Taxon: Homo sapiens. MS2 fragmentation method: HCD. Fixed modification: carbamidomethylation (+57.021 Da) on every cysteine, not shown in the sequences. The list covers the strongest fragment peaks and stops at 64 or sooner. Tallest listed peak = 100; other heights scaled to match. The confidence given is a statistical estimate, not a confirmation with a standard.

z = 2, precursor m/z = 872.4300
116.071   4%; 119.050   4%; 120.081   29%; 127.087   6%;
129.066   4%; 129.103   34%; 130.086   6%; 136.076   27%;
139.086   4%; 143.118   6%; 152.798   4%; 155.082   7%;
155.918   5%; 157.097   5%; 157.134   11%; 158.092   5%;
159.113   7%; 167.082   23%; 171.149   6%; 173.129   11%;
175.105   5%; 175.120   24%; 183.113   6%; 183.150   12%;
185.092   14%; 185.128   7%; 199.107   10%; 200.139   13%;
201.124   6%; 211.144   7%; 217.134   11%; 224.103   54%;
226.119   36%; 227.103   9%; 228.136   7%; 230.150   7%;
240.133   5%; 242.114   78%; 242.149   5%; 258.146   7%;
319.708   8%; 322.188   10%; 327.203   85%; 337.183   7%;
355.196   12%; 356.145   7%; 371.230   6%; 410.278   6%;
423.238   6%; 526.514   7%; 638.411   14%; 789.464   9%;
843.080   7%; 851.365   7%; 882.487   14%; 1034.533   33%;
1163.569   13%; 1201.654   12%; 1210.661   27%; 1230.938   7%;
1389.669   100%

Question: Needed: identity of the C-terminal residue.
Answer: R, arginine.

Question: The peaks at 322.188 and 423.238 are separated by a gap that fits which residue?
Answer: Observed difference: 101.050. Matching residue: threonine (T). Residue mass: 101.048.

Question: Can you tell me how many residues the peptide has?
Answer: Residues: 15.

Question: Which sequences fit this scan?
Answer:
1. PSGLPEEYSFLTTFR: 0.99

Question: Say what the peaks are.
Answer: y1 at 175.120, y2 at 322.188, y3 at 423.238, y8 at 1034.533, y9 at 1163.569, y11 at 1389.669, b2 at 185.092, b3 at 242.114, b4 at 355.196, y1-NH3 at 158.092, b2-H2O at 167.082, b3-H2O at 224.103, b4-H2O at 337.183, a2 at 157.097, a4 at 327.203, LP-CO internal at 183.150, PE-CO internal at 199.107, LP internal at 211.144, PE internal at 227.103, SGL-H2O internal at 240.133, SGL internal at 258.146, PEE internal at 356.145, immonium F at 120.081, immonium Y at 136.076

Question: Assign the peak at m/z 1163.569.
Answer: The ion y9 accounts for m/z 1163.569: the last 9 residues (EYSFLTTFR), charge 1+.

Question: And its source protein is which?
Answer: Collagen alpha-1(IX) chain (COL9A1, P20849), residues 104 to 118.

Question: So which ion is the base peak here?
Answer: The ion at m/z 1389.669 is y11, corresponding to the last 11 residues (PEEYSFLTTFR), charge 1+.